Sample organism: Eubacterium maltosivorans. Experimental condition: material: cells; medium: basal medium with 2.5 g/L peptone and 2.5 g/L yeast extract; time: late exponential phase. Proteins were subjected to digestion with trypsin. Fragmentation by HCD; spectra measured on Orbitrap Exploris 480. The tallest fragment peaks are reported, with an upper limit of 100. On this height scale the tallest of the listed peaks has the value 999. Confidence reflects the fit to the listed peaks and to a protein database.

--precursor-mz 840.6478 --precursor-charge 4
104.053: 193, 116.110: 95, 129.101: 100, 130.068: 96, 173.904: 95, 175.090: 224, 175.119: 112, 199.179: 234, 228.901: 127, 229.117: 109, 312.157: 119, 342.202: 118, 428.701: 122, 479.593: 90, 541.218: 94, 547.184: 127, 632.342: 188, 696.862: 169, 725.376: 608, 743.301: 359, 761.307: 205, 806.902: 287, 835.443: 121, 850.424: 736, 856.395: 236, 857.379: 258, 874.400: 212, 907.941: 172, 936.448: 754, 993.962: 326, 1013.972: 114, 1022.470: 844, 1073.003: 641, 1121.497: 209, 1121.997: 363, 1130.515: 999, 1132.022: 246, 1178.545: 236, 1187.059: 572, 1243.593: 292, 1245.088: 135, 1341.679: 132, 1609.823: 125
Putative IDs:
1) MANDDLTIIIDTGDGDSYGEGGNHFLHAVRR	99%
Modifications: none
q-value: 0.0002
Protein's organism: Eubacterium maltosivorans
Order not shown by the fragments: M1-D5, L6-T7, G21-R30
Labelled peaks: 175.119 (y1); 632.342 (y11²⁺); 696.862 (y12²⁺); 725.376 (y13²⁺); 806.902 (y14²⁺); 850.424 (y15²⁺); 907.941 (y16²⁺); 936.448 (y17²⁺); 993.962 (y18²⁺); 1022.470 (y19²⁺); 1073.003 (y20²⁺); 1130.515 (y21²⁺); 1187.059 (y22²⁺); 1243.593 (y23²⁺); 547.184 (b5); 761.307 (b7); 874.400 (b8); 1013.972 (y19-NH3²⁺); 1121.497 (y21-H2O²⁺); 1121.997 (y21-NH3²⁺); 1178.545 (y22-NH3²⁺); 1341.679 (y25-H2O²⁺); 743.301 (b7-H2O); 856.395 (b8-H2O); 857.379 (b8-NH3); 175.090 (a2); 229.117 (int(DL)); 342.202 (int(IID)); 104.053 (immonium M)